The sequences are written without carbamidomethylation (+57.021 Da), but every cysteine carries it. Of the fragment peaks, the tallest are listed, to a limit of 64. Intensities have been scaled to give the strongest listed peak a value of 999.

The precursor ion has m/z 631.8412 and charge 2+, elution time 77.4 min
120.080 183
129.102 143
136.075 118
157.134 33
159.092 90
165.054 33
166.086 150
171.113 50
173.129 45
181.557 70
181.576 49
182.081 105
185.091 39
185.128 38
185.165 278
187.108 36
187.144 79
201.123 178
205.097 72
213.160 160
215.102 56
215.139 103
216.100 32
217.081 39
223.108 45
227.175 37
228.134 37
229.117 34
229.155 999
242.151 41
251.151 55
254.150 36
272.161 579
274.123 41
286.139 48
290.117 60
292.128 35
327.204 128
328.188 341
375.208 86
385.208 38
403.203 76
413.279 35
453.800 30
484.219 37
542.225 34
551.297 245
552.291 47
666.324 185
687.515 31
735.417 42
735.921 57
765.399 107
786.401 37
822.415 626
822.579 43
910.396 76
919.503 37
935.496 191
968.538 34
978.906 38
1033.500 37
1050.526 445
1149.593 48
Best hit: LVDIGVDGTRAF - 0.99
PTMs: none | Elemental formula: C56H91N15O18 | Error: +0.9 ppm | Share of listed intensity explained: 47% | Backbone bonds with an ion: 8 of 11 | Protein match: Protein RRP5 homolog (PDCD11, Q14690) | Position in protein: 203-214 | Measured neutral mass: 1261.668 Da | Order not fixed by the main ion series: G8-A11
Peak identities:
822.415  y8
1050.526  y10
328.188  b3
185.165  a2
551.297  y5
935.496  y9
666.324  y6
120.080  F immonium
201.123  internal DI-CO
213.160  b2
166.086  y1
765.399  y7
215.102  internal VD
171.113  internal IG
1149.593  y11
286.139  internal DIG
385.208  internal VDIG
1033.500  y10-NH3
187.108  internal VD-CO
229.117  internal DI

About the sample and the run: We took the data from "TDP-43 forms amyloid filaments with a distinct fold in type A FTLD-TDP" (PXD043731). Derived from Homo sapiens. The peptides come from proteins digested with chymotrypsin. Fragmentation by HCD; spectra measured on Orbitrap Eclipse.